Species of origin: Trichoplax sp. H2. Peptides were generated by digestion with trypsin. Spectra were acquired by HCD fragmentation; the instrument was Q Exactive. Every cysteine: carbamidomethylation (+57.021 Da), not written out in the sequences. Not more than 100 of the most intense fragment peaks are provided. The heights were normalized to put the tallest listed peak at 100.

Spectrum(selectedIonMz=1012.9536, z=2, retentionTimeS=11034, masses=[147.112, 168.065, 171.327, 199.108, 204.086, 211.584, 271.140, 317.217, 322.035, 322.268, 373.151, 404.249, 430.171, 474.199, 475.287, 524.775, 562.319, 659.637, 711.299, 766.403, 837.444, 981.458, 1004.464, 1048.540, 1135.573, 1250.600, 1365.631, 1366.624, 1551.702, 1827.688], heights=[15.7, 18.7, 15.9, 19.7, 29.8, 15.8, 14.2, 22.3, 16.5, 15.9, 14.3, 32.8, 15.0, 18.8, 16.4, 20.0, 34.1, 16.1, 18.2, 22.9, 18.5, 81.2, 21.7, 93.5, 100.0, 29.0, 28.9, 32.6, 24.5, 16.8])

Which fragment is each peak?
147.112 = y1 +K, 317.217 = y3 +GI, 404.249 = y4 +S, 475.287 = y5 +A, 562.319 = y6 +S, 766.403 = y8 +GF, 837.444 = y9 +A, 1048.540 = y11 +PN, 524.775 = y11++, 1135.573 = y12 +S, 1250.600 = y13 +D, 1365.631 = y14 +D, 1551.702 = y15 +W, 199.108 = b2 +TP, 474.199 = b4 +M[Oxidation]Q, 373.151 = int PM[Oxidation]Q, 430.171 = int QWD, 1366.624 = y14 M+1

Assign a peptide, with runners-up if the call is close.
TPM[Oxidation]QWDDSPNAGFSASGIK
Confidence: high

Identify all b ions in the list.
b2 and b4.

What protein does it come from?
Glycosyl hydrolase family 13 catalytic domain-containing protein (TRIADDRAFT_1842, B3RKN8, Trichoplax adhaerens), residues 410 to 428.

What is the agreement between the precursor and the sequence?
With a calculated m/z of 1012.9546, the error comes to -0.9 ppm.

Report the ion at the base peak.
m/z 1135.573 is y12: the last 12 residues (SPNAGFSASGIK), charge 1+.